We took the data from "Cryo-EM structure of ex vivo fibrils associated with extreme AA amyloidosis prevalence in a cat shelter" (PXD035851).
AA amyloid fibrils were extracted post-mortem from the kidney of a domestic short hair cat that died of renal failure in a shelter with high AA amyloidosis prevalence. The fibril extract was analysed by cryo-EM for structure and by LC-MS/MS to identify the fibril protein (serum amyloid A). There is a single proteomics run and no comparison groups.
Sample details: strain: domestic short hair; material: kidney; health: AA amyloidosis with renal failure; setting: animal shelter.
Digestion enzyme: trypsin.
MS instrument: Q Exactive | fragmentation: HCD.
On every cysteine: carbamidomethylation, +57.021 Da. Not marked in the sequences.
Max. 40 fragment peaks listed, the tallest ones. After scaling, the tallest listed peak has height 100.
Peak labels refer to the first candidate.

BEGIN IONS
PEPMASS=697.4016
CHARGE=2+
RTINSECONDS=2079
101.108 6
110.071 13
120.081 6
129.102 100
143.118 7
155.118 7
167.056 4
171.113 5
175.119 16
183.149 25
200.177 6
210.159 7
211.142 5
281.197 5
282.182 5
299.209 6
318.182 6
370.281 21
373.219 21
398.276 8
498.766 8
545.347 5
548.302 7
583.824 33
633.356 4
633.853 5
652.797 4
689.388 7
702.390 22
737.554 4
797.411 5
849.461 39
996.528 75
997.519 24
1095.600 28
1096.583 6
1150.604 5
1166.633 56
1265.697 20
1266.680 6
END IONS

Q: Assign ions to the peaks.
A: 175.119 (y1+) | 373.219 (y3+) | 702.390 (y6+) | 849.461 (y7+) | 996.528 (y8+) | 498.766 (y8++) | 1095.600 (y9+) | 548.302 (y9++) | 1166.633 (y10+) | 583.824 (y10++) | 1265.697 (y11+) | 633.356 (y11++) | 299.209 (b3+) | 398.276 (b4+) | 545.347 (b5+) | 210.159 (b2-H2O+) | 211.142 (b2-NH3+) | 281.197 (b3-H2O+) | 282.182 (b3-NH3+) | 101.108 (a1+) | 200.177 (a2+) | 370.281 (a4+) | 143.118 (internal VA-CO) | 171.113 (internal VA) | 318.182 (internal AVF) | 120.081 (F immonium) | 633.853 (y11++ iso1)

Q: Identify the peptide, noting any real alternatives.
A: {"KVAVFFSNKPTR": 0.99}